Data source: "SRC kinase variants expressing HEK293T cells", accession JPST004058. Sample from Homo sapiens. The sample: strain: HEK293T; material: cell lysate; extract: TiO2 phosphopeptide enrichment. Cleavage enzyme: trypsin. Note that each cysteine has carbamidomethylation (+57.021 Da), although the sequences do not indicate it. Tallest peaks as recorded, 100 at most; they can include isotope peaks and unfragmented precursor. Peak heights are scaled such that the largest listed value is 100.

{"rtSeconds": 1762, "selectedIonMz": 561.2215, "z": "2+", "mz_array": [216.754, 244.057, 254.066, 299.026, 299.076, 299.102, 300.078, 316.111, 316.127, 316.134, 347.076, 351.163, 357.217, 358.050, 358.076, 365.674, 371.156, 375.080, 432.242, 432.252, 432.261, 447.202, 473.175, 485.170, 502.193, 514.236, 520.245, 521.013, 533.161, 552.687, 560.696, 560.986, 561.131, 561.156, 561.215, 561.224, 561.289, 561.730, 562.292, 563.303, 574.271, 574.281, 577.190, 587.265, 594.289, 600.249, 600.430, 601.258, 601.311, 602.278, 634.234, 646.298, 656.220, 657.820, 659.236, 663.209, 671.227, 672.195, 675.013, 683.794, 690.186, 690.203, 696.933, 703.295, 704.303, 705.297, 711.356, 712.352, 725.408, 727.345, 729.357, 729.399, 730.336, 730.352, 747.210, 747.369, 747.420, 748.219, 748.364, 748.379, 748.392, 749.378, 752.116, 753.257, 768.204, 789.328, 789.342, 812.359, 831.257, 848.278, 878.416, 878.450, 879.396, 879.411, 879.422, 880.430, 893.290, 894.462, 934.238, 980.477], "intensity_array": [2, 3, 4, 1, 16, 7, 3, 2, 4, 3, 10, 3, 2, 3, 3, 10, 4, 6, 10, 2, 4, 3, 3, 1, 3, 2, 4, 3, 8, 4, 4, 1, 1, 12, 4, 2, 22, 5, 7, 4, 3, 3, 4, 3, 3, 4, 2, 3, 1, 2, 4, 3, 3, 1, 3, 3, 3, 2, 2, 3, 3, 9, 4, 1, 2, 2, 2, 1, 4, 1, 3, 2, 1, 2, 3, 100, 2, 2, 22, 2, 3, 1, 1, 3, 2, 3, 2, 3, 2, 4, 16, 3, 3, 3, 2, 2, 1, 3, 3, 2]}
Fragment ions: 432.242 (y4), 747.369 (y6), 878.416 (y7), 375.080 (b2), 690.203 (b4), 747.210 (b5), 357.217 (y3-H2O), 729.357 (y6-H2O), 730.336 (y6-NH3), 365.674 (y6-NH3(2+)), 672.195 (b4-H2O), 347.076 (a2), 533.161 (a3), 561.224 (p(2+)), 502.193 (internal WEGE), 748.219 (b5 iso1)
Top hit: Y(ph)MWEGEVK
Confidence in the match: fairly confident, 95%
Modifications: phosphorylation on Y1
Molecular formula: C48H69N10O17PS
Monoisotopic mass: 1120.4300 Da
Intensity explained: 39%
Cleavages seen: 4 of 7
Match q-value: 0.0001
From protein: Zinc finger protein 318 (ZNF318, Q5VUA4)
Position in protein: 1817-1824
Organism: Homo sapiens
Stretches of unproven order: W3-E4, E6-K8